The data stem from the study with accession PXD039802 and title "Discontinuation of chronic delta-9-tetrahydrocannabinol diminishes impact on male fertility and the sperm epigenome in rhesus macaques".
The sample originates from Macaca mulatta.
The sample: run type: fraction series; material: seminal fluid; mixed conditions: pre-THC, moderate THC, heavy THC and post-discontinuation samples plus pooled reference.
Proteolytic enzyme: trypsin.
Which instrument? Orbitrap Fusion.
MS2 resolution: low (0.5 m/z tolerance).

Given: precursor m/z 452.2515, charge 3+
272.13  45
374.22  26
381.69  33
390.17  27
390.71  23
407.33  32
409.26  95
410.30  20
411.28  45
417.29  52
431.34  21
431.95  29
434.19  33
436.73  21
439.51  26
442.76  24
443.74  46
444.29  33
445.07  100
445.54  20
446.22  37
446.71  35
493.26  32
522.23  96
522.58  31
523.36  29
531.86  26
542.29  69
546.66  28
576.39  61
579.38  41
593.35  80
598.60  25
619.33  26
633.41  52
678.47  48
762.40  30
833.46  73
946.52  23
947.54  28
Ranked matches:
- [TMTpro]-SPSGEALHPR - 99%
Monoisotopic mass: 1353.7326 Da; Precursor error: +0.1 ppm; Explained intensity: 49%; Bond coverage: 7 of 9; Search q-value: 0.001; Residues whose order the peaks leave open: S1-P2, P9-R10
Matched peaks: 272.13 y2, 381.69 b5^2, 390.17 y7^2, 409.26 y3, 410.30 y3 M+1, 417.29 b6^2, 434.19 y8^2, 522.23 y4, 542.29 b8^2, 576.39 b3, 593.35 y5, 633.41 b4, 762.40 b5, 833.46 b6, 946.52 b7